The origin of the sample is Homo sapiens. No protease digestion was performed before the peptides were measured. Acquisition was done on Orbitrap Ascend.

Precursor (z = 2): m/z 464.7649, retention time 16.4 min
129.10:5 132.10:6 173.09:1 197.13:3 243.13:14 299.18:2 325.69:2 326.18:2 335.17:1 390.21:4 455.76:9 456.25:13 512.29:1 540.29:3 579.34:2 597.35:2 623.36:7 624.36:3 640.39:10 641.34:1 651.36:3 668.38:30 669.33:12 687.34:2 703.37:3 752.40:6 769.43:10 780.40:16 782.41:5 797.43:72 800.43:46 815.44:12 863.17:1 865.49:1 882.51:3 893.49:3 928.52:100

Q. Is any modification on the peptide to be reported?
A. No modification to report.

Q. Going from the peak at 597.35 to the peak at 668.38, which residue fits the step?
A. The interval measures 71.03 and matches alanine (A), residue mass 71.04.

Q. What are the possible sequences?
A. {"KPRNTAEL": "99%"}

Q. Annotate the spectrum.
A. 132.10 [y1], 703.37 [y6], 800.43 [y7], 597.35 [b5], 299.18 [b5 2+], 668.38 [b6], 797.43 [b7], 243.13 [y2-H2O], 782.41 [y7-H2O], 579.34 [b5-H2O], 651.36 [b6-NH3], 325.69 [b6-H2O 2+], 326.18 [b6-NH3 2+], 780.40 [b7-NH3], 390.21 [b7-H2O 2+], 640.39 [a6], 769.43 [a7], 455.76 [parent-H2O 2+], 456.25 [parent-NH3 2+], 928.52 [parent], 173.09 [internal TA], 540.29 [internal PRNTA], 669.33 [internal PRNTAE]

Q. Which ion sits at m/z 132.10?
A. mz=132.10; ion=y1; description=the last residue (L), charge 1+

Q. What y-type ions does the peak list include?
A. y1, y6 and y7.